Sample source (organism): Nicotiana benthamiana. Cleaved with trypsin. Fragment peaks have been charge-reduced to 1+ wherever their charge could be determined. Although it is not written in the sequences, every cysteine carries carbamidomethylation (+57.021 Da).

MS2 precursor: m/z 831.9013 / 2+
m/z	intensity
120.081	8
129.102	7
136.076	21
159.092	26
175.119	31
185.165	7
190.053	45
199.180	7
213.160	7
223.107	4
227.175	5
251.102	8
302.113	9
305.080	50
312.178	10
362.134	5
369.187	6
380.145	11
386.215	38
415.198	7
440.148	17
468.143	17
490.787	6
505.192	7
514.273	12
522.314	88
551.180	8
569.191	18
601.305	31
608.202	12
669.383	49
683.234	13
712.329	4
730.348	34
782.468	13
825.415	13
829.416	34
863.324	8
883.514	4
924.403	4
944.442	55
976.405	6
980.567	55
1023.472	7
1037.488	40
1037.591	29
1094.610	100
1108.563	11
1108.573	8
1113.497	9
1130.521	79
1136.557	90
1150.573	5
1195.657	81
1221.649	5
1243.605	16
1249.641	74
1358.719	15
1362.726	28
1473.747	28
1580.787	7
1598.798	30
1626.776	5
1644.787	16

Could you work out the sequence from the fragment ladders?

Since the precursor at m/z 831.9013 has charge 2+, its neutral mass is 1661.788 Da.

y series, read from the C-terminus, starting from water plus a proton (19.018):
y1 175.119: +156.101 = R
y2 312.178: +137.059 = H
y4 522.314: +210.136 = perhaps L/I + P (order unknown)
y5 669.383: +147.069 = F
y6 782.468: +113.085 = L/I
y7 883.514: +101.046 = T
y8 980.567: +97.053 = P
y9 1037.591: +57.024 = G
y10 1094.610: +57.019 = G
y11 1195.657: +101.047 = T
y12 1358.719: +163.062 = Y
y13 1473.747: +115.028 = D
What is left from the last y ion to MH+: 189.05 = M(+15.99) with the terminal +42.01

Reading the b ions from the N-terminus, with a proton (1.007) as the start:
b1 190.053: +189.046 = M(+15.99) with the terminal +42.01
b2 305.080: +115.027 = D
b3 468.143: +163.063 = Y
b4 569.191: +101.048 = T
b? 683.234: +114.043 = tentatively N, or G + G

Sequence with mass gaps: (ac)-M(ox)DYTGGPTLF<gap 210.136>HR. Mass does not tell L from I, so L stands for either.

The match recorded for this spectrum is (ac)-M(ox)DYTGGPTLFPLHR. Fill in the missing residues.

210.136 = PL (calculated 210.137)
Its calculated mass is 1661.787 Da, and the precursor gives 1661.788.

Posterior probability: 99%
Marked peaks:
ion	m/z
F immonium	120.081
Y immonium	136.076
y1	175.119
b1	190.053
b2	305.080
y2	312.178
int(DYT-H2O)	362.134
int(DYT)	380.145
a3	440.148
b3	468.143
y8++	490.787
b4-CH4SO	505.192
y4	522.314
b4-H2O	551.180
b4	569.191
b5-H2O	608.202
y5	669.383
b6	683.234
y6	782.468
b8-H2O	863.324
y7	883.514
b9-H2O	976.405
y8	980.567
y9	1037.591
y10	1094.610
y11	1195.657
y12	1358.719
y13	1473.747